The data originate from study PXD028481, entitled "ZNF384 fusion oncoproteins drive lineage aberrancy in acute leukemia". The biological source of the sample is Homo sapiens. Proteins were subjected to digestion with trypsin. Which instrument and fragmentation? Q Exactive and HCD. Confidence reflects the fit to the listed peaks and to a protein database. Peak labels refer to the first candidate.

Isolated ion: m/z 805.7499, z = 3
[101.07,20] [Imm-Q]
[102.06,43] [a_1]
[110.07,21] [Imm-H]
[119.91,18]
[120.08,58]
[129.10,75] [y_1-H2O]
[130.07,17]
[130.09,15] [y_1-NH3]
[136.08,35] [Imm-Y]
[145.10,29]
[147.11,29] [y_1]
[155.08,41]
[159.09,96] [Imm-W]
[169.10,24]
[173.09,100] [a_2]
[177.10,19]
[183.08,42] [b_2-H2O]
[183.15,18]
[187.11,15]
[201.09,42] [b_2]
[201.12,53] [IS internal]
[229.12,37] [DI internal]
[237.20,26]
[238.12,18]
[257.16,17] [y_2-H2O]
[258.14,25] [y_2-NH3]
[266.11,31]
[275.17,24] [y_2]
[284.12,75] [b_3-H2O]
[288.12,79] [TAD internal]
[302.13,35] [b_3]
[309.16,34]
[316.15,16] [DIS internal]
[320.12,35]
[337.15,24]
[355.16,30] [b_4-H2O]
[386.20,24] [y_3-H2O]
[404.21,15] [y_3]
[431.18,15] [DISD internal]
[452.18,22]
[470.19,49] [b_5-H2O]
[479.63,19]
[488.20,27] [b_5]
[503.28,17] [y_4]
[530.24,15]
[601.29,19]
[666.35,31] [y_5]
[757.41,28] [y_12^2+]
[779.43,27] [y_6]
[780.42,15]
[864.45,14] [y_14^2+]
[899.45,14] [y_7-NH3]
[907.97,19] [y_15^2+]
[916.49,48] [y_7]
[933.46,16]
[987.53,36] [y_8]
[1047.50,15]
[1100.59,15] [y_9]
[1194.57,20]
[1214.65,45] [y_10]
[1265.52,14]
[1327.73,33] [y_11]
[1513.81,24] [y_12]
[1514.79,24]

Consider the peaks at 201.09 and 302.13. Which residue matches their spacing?
Gap 101.04: threonine (T), residue mass 101.05.

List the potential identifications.
EATADISDVWLNLAHIYVEQK - 99%